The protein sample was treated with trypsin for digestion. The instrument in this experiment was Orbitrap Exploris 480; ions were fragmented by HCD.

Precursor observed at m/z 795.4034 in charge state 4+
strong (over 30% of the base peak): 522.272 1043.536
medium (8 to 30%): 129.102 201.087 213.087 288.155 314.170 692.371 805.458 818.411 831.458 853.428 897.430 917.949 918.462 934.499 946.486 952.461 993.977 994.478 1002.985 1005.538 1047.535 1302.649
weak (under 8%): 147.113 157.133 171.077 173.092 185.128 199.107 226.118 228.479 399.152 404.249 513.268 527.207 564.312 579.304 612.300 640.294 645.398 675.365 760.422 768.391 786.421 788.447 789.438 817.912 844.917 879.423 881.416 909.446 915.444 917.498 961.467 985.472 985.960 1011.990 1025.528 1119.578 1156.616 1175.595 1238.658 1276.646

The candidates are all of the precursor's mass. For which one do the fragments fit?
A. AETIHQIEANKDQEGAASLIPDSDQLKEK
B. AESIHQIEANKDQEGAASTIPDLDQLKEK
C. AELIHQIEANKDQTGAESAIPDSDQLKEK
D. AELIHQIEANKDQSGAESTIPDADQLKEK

Candidate D: AELIHQIEANKDQSGAESTIPDADQLKEK. Matches among the b and y ions: 6 for A, 6 for B, 13 for C and 24 for D.

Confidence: 99%
Peak annotations: y1-H2O at 129.102 | y1 at 147.113 | a2 at 173.092 | b2 at 201.087 | int(PD) at 213.087 | b3 at 314.170 | int(PDAD) at 399.152 | y3 at 404.249 | y9-H2O²⁺ at 513.268 | y9²⁺ at 522.272 | int(PDADQ) at 527.207 | b5 at 564.312 | b17³⁺ at 612.300 | int(PDADQL) at 640.294 | y5 at 645.398 | b6 at 692.371 | y6 at 760.422 | b7 at 805.458 | b15²⁺ at 817.912 | b15²⁺ 13C at 818.411 | y7 at 831.458 | y16²⁺ at 844.917 | b16²⁺ at 853.428 | b17-NH3²⁺ at 909.446 | b17²⁺ at 917.949 | b8 at 934.499 | y8 at 946.486 | b18-H2O²⁺ at 952.461 | b18²⁺ at 961.467 | b19-H2O²⁺ at 1002.985 | b9 at 1005.538 | b19²⁺ at 1011.990 | y9-H2O at 1025.528 | y9 at 1043.536 | b10 at 1119.578 | y10 at 1156.616